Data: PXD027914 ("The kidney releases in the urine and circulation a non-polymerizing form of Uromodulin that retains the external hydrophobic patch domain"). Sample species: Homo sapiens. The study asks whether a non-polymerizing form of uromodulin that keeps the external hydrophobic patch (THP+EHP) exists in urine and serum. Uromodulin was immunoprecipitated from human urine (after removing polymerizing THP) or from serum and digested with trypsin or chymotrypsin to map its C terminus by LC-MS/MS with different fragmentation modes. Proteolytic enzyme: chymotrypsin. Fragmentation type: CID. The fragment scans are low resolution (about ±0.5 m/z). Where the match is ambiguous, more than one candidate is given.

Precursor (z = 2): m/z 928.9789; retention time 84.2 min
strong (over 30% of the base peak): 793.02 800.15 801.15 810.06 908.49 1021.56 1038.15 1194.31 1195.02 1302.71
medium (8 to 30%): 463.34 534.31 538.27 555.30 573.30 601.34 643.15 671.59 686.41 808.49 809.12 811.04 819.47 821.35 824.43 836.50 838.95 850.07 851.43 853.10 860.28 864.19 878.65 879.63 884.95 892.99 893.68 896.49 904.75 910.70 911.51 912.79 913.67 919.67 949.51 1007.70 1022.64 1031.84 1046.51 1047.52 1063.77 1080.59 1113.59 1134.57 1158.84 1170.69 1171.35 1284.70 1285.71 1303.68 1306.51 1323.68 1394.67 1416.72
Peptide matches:
- SANPANPAILSEASAPIPH (prob. 0.99)
Formula: C81H129N23O27
Calculated mass: 1855.9428 Da
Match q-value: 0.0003
Taxon: Homo sapiens
Cleavage: one end was not made by the enzyme
Order not fixed by the main ion series: S1-A2, P4-A5, P7-A8, E12-S14, P16-H19
What each peak is: {"463.34": "y4", "534.31": "y5", "821.35": "y8", "908.49": "y9", "1021.56": "y10", "1134.57": "y11", "1302.71": "y13", "1416.72": "y14", "793.02": "y16++", "850.07": "y17++", "555.30": "b6", "836.50": "b9", "949.51": "b10", "1323.68": "b14", "1394.67": "b15", "1284.70": "y13-H2O", "538.27": "b6-NH3", "819.47": "b9-NH3", "808.49": "a9", "1022.64": "y10 isotope", "1285.71": "y13-H2O isotope", "1303.68": "y13 isotope"}